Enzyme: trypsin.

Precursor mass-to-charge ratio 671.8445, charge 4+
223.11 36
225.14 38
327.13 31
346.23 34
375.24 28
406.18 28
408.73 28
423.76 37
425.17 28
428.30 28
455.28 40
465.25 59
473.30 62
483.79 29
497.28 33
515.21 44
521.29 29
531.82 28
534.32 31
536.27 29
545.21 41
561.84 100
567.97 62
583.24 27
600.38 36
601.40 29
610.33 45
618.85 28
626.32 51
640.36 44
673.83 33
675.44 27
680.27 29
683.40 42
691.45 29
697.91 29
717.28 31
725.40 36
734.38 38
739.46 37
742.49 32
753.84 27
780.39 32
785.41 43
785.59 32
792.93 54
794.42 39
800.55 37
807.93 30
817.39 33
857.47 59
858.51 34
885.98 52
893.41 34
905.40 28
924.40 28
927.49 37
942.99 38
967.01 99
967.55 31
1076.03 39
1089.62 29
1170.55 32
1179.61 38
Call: VVESSSYYGKGYQDVEHRKPSIR (0.60); or other (0.40)
Peak annotations: 375.24 = y3, 600.38 = y5, 618.85 = y10²⁺, 967.01 = y16²⁺, 739.46 = y6-NH3, 610.33 = y10-NH3²⁺